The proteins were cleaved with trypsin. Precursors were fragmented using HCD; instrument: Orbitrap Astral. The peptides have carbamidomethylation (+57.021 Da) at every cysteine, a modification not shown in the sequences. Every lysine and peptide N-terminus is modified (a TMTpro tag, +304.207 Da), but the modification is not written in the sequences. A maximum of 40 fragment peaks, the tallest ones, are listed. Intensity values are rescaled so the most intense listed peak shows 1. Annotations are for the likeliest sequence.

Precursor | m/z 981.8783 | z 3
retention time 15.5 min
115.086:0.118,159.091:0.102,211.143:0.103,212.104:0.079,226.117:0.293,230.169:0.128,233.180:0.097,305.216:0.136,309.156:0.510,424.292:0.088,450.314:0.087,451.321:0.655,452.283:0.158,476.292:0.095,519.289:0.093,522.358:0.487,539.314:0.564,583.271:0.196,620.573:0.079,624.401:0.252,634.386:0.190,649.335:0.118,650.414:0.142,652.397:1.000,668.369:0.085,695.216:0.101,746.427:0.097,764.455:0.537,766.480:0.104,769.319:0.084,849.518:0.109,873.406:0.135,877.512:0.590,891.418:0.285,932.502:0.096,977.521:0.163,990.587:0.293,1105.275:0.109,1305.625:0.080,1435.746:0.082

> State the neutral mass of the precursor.
M = (m/z − 1.00728) × 3 = 2942.613 Da.

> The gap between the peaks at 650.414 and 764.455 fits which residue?
The peaks are 114.041 apart, matching asparagine (N) with residue mass 114.043.

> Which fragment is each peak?
451.32 [y_1+ +K], 522.36 [y_2+ +A], 650.41 [y_3+ +Q], 764.46 [y_4+ +N], 1435.75 [y_9+], 977.52 [y_14++], 452.28 [b_1+ +F], 539.31 [b_2+ +S], 652.40 [b_3+ +L], 877.51 [b_5+ +PQ], 990.59 [b_6+ +L], 634.39 [b_3-H2O+], 424.29 [a_1+], 624.40 [a_3+], 849.52 [a_5+], 211.14 [int LP], 212.10 [int PN], 226.12 [int PQ], 309.16 [int PPN], 519.29 [int PPNPL], 583.27 [int PLEQD], 159.09 [immonium W], 305.22 [cleaved tag]

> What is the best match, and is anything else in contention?
FSLPQLPPNPLEQDLWNQAK 0.99

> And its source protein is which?
BBSome complex member BBS1 (BBS1, Q8NFJ9), residues 124 to 143.